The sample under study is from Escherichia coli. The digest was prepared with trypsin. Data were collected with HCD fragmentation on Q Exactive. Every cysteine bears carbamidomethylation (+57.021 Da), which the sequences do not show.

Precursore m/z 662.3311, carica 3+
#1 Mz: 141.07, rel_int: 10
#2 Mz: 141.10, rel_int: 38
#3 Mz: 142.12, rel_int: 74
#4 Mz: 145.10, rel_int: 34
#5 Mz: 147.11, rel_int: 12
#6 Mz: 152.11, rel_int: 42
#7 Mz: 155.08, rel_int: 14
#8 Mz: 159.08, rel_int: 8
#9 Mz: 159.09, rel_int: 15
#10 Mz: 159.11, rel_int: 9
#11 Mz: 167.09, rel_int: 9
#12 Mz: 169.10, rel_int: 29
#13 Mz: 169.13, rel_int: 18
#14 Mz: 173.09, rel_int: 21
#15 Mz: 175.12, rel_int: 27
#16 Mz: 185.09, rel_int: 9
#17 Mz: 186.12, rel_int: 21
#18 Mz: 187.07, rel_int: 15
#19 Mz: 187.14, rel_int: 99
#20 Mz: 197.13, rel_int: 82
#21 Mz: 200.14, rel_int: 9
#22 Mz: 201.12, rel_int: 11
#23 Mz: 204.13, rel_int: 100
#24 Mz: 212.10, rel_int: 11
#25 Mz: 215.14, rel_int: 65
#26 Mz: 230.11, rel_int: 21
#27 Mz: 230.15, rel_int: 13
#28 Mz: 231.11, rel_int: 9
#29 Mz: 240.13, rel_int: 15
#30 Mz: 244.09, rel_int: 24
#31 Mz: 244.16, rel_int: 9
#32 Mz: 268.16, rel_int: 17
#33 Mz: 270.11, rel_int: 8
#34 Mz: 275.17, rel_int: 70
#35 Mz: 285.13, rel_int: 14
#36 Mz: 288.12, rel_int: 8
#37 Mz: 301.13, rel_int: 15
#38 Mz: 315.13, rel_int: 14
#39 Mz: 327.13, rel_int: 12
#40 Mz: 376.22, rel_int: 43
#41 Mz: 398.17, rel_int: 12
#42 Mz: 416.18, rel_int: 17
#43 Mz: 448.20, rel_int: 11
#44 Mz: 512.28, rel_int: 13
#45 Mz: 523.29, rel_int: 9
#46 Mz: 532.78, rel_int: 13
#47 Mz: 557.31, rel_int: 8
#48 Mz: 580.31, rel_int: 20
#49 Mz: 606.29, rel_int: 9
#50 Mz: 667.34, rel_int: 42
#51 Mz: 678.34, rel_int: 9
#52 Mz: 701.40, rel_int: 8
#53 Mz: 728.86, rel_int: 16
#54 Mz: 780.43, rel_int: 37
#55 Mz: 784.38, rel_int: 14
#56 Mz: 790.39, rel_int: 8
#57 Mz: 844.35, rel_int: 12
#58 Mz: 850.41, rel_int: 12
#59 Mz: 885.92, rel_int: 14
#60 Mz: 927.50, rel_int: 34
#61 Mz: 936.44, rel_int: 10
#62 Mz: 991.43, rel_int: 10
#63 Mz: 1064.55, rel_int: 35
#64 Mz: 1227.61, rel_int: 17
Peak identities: none made
Top hit: unidentified
Observed mass: 1983.971 Da